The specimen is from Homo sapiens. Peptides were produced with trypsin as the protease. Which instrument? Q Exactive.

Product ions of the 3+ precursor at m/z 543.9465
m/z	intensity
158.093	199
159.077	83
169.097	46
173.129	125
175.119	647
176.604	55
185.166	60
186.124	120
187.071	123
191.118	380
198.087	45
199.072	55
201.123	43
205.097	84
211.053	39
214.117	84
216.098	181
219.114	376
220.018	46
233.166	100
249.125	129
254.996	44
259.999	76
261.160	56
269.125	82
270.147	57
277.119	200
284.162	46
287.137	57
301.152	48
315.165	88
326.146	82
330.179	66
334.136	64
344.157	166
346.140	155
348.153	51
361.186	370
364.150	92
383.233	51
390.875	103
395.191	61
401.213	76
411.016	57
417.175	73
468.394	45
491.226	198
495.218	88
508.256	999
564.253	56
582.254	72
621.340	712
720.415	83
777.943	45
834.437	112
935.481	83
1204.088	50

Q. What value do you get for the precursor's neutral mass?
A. Take the m/z, subtract 1.00728, multiply what remains by 3, and you get 1628.818 Da.

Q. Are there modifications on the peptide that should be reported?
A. No, none.

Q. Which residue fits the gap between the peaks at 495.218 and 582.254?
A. The interval measures 87.036 and matches serine (S), residue mass 87.032.

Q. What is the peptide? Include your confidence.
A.
  FAFESITNVIFGER - 99%

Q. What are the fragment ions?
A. 175.119 [y1] | 361.186 [y3] | 508.256 [y4] | 621.340 [y5] | 720.415 [y6] | 834.437 [y7] | 935.481 [y8] | 219.114 [b2] | 495.218 [b4] | 582.254 [b5] | 158.093 [y1-17] | 287.137 [y2-17] | 344.157 [y3-17] | 491.226 [y4-17] | 564.253 [b5-18] | 191.118 [a2] | 159.077 [internal GE-28] | 173.129 [internal SI-28] | 186.124 [internal NV-28] | 187.071 [internal GE] | 198.087 [internal TN-18] | 201.123 [internal SI] | 205.097 [internal FG] | 214.117 [internal NV] | 216.098 [internal TN] | 233.166 [internal IF-28] | 249.125 [internal FE-28] | 261.160 [internal IF] | 277.119 [internal FE] | 315.165 [internal TNV] | 346.140 [internal FES-18] | 364.150 [internal FES]